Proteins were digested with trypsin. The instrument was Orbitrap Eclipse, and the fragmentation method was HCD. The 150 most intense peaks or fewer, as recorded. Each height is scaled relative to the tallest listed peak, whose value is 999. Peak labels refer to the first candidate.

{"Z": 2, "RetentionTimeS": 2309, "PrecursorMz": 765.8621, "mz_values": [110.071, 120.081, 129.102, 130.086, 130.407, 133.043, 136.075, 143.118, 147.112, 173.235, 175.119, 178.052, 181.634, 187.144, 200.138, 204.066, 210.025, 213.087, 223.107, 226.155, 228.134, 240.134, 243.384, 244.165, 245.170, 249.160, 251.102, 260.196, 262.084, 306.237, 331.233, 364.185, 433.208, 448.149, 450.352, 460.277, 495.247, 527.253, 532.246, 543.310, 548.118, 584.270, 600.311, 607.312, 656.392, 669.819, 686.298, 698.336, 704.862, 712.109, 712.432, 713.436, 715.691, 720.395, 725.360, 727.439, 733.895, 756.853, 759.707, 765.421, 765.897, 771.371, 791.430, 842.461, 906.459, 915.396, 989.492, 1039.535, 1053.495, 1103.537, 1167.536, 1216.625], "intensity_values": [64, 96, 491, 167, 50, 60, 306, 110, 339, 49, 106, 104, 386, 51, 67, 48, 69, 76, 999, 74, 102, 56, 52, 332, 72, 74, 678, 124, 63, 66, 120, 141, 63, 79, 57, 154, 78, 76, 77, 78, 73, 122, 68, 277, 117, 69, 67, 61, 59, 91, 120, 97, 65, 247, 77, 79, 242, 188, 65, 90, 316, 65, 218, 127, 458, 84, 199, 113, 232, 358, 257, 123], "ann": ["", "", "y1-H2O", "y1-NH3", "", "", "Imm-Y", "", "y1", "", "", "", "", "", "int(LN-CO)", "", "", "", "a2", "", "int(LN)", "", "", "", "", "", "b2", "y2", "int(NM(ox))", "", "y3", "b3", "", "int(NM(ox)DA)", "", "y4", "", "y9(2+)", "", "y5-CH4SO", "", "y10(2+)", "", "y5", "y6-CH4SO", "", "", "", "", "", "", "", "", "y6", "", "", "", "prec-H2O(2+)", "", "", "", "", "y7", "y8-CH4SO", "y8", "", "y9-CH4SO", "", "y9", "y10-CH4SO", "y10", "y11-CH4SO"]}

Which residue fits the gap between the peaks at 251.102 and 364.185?
The distance between the peaks is 113.083, which fits the residue mass of leucine or isoleucine (L/I), 113.084.

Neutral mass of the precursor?
1529.710 Da, calculated as (m/z − 1.00728) × 2.

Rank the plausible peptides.
SYLNM(ox)DAIM(ox)EAIK (0.99)

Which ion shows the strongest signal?
Ion a2 is the peak at m/z 223.107: the first 2 residues (SY), charge 1+, minus CO.